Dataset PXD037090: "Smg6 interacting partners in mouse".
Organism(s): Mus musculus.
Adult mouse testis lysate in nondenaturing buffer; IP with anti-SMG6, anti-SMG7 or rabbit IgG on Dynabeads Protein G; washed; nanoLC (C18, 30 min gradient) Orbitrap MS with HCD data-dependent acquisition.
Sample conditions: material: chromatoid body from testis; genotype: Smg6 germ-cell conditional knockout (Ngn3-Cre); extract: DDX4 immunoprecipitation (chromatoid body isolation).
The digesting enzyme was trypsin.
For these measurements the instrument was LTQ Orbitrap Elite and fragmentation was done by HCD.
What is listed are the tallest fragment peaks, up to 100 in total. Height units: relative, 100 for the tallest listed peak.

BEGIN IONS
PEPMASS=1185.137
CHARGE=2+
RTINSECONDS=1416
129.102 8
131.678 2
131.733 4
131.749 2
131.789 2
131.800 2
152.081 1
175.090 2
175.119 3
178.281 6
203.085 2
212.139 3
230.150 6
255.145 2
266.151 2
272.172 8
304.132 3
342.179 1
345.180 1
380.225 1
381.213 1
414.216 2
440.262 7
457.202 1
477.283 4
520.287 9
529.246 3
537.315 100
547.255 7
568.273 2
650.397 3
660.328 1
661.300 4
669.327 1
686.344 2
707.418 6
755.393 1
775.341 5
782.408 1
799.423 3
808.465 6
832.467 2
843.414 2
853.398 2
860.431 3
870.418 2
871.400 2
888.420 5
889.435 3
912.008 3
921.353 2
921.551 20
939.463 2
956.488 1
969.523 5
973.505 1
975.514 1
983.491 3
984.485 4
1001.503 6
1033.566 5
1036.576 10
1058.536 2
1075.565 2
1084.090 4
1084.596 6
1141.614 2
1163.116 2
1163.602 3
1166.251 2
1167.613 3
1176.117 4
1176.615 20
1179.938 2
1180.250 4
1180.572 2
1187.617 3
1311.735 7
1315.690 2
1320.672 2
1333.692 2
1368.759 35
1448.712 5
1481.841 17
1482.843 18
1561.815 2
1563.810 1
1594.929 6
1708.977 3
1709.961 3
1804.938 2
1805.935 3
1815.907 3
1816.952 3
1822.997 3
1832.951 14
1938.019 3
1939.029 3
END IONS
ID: AMTKDNNLLGKFDLTGIPPAPR
Confidence: 0.99
Other candidates: none
Mods: none; Share of listed intensity explained: 81%; Bonds covered: 18 of 21; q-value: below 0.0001; Precursor neutral mass: 2368.259 Da; Order taken from the database: A1-M2, K11-F12, P19-A20
Fragment assignments: y1 (175.119), y2 (272.172), y4 (440.262), y5 (537.315), y6 (650.397), y7 (707.418), y8 (808.465), y9 (921.551), y10 (1036.576), y12 (1311.735), y13 (1368.759), y14 (1481.841), y15 (1594.929), y16 (1708.977), y17 (1822.997), y17(2+) (912.008), y18 (1938.019), y18(2+) (969.523), y19(2+) (1033.566), y20(2+) (1084.090), b2 (203.085), b3 (304.132), b5 (547.255), b6 (661.300), b7 (775.341), b8 (888.420), b9 (1001.503), b10 (1058.536), b12 (1333.692), b13 (1448.712), b14 (1561.815), b16(2+) (860.431), b17 (1832.951), y2-17 (255.145), y5-17 (520.287), b4-18 (414.216), b5-18 (529.246), b8-18 (870.418), b8-17 (871.400), b9-18 (983.491), b9-17 (984.485), b12-18 (1315.690), b17-17 (1815.907), b18-18(2+) (956.488), a2 (175.090), a9 (973.505), precursor-18(2+) (1176.117), precursor-17(2+) (1176.615), internal-TK-18 (212.139), internal-TK (230.150), internal-PPA (266.151), internal-NNL (342.179), internal-DNNL (457.202), y20(2+) 13C (1084.596), y14 13C (1482.843), y18 13C (1939.029)